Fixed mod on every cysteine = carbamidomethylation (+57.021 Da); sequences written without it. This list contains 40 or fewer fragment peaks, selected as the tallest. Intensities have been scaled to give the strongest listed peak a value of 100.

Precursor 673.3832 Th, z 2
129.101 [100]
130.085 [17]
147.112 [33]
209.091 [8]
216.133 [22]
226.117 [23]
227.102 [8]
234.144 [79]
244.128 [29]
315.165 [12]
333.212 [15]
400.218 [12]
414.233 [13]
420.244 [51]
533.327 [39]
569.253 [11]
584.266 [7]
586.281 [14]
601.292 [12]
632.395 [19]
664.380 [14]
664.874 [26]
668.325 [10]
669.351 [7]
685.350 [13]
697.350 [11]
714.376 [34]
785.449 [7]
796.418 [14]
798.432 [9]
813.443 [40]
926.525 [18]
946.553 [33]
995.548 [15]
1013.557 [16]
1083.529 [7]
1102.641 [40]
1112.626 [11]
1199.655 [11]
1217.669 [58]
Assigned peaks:
147.112 → y1+ +K
234.144 → y2+ +S
333.212 → y3+ +V
420.244 → y4+ +S
533.327 → y5+ +I
632.395 → y6+ +V
946.553 → y9+ +SNL
1102.641 → y11+ +GV
1217.669 → y12+ +N(+0.98)
244.128 → b2+ +KN(+0.98)
400.218 → b4+ +GV
601.292 → b6+ +SN
714.376 → b7+ +L
813.443 → b8+ +V
926.525 → b9+ +I
1013.557 → b10+ +S
1112.626 → b11+ +V
1199.655 → b12+ +S
129.101 → y1-H2O+
130.085 → y1-NH3+
226.117 → b2-H2O+
227.102 → b2-NH3+
584.266 → b6-NH3+
697.350 → b7-NH3+
796.418 → b8-NH3+
995.548 → b10-H2O+
216.133 → a2+
785.449 → a8+
664.380 → precursor-H2O++
664.874 → precursor-NH3++
315.165 → internal SNL
414.233 → internal VSNL
ID: KN(+0.98)GVSNLVISVSK
Conf.: high, 99%
Formula: C58H104N16O20
Monoisotopic mass: 1344.7613 Da
Precursor error: -7.0 ppm
Cleavages seen: 10 of 12
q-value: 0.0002
From protein: Ribosome-binding factor A (rbfA, A5FL10)
Residues: 27-39
Species: Flavobacterium johnsoniae
Neutral mass: 1344.752 Da

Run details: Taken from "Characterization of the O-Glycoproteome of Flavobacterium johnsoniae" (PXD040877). Material from Flavobacterium johnsoniae UW101 was analysed. Sample conditions: strain: UW101; material: soluble fraction; extract: SDS-PAGE gel bands, trypsin digest. Peptides were produced with trypsin as the protease. Measurements were performed with Orbitrap Fusion Lumos as the instrument.